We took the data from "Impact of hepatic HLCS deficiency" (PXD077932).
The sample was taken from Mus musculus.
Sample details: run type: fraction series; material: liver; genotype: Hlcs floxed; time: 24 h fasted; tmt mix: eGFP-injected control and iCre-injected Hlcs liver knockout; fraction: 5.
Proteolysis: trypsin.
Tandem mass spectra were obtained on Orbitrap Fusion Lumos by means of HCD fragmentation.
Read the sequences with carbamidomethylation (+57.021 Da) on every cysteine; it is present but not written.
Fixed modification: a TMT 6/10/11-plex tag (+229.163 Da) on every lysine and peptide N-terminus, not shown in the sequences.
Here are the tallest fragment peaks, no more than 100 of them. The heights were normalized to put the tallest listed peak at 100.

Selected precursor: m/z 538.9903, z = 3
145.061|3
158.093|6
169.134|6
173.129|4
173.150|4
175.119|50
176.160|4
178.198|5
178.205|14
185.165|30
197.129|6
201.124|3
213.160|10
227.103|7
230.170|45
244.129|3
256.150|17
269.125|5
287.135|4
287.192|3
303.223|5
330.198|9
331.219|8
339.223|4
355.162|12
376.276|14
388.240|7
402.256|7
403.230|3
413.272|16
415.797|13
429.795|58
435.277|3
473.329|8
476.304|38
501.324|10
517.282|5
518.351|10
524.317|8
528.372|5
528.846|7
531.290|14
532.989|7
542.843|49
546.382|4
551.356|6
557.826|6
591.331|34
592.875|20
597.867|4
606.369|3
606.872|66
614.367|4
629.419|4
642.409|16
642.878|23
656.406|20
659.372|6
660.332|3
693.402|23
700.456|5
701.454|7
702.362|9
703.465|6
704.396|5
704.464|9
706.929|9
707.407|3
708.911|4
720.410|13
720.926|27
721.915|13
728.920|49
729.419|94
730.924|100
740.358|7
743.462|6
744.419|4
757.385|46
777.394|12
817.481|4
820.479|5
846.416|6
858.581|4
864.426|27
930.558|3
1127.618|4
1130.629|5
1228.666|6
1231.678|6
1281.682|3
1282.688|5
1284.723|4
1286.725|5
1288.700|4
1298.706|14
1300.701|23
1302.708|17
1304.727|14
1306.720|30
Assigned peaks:
mz,ion
175.119,y1
403.230,y3
531.290,y4
660.332,y5
757.385,y6
557.826,y7++
614.367,y8++
642.878,y9++
331.219,b1
388.240,b2
501.324,b3
858.581,b4
429.795,b4++
542.843,b6++
606.872,b7++
656.406,b8++
720.926,b9++
158.093,y1-NH3
287.135,y2-NH3
740.358,y6-NH3
597.867,b7-H2O++
303.223,a1
473.329,a3
532.989,precursor-H2O+++
355.162,int PEQ
528.372,int GLK
230.170,cleaved tag
Sequences that fit:
* TGLKPEQVER: confident, 99%
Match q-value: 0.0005; Source protein: Aspartate aminotransferase, mitochondrial (Got2, P05202); Species: Mus musculus; Observed mass: 1613.949 Da; Residues the ladder does not order: none